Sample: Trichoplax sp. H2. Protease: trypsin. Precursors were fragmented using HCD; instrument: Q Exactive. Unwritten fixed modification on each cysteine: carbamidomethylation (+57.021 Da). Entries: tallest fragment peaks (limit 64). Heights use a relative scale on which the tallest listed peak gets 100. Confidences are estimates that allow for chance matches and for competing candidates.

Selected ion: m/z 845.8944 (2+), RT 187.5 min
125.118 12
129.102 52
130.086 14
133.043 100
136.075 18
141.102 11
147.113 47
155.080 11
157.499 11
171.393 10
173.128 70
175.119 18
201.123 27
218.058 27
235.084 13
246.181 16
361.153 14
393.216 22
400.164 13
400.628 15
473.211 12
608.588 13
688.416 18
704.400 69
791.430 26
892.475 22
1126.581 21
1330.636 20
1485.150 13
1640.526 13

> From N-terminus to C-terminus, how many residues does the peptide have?
It contains 15 residues.

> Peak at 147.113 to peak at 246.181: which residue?
The peaks are 99.068 apart, matching valine (V) with residue mass 99.068.

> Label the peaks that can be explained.
147.113 -> y1 +K, 246.181 -> y2 +V, 393.216 -> y3 +M[+15.9949], 704.400 -> y6 +PTI, 791.430 -> y7 +S, 892.475 -> y8 +T, 1330.636 -> y12, 201.123 -> b2 +SL, 361.153 -> b3 +C, 129.102 -> y1-H2O, 130.086 -> y1-NH3, 400.164 -> b4-H2O, 173.128 -> a2, 218.058 -> internal CG, 133.043 -> immonium C(cam), 136.075 -> immonium Y

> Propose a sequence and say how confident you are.
1) SLCGMSYTSPTIM[+15.9949]VK (prob. 99%)

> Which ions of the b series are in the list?
b2 and b3.

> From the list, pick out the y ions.
y1, y2, y3, y6, y7, y8 and y12.